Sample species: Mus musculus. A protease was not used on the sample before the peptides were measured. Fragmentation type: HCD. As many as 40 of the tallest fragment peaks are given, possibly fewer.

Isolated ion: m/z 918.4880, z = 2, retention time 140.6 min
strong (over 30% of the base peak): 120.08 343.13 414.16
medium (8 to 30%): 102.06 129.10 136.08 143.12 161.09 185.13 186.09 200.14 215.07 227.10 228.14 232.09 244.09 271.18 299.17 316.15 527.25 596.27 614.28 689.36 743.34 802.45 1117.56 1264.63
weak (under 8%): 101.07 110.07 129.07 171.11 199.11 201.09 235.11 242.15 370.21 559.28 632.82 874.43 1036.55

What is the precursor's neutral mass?
Applying (m/z − 1.00728) × 2 yields 1834.961 Da.

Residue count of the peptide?
18 residues in total.

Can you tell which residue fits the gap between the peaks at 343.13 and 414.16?
The gap amounts to 71.03; the matching residue is alanine (A) at residue mass 71.04.

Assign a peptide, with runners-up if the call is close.
[+42.0106]-GDQALSFLKDFLAGGIAA (prob. 99%)

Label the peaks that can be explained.
y2 (161.09), b2 (215.07), b3 (343.13), b4 (414.16), b5 (527.25), b6 (614.28), b8 (874.43), b10 (1117.56), b10^2 (559.28), b11 (1264.63), b11^2 (632.82), b12^2 (689.36), y16-H2O^2 (802.45), b6-H2O (596.27), b7-H2O (743.34), internal-AG (129.07), internal-GI-CO (143.12), internal-GI (171.11), internal-AL (185.13), internal-AGG (186.09), internal-GGI (228.14), internal-SF (235.11), internal-LAG (242.15), internal-DQ (244.09), internal-LAGG (299.17), immonium Q (101.07), immonium F (120.08)

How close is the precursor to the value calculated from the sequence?
The calculated m/z is 918.4805, so the error is +8.1 ppm.

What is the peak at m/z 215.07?
The m/z 215.07 peak is b2, meaning the first 2 residues (GD), charge 1+.

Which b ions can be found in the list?
b2, b3, b4, b5, b6, b8, b10, b11 and b12.

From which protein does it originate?
ADP/ATP translocase 1 (Slc25a4, P48962), residues 2 to 19.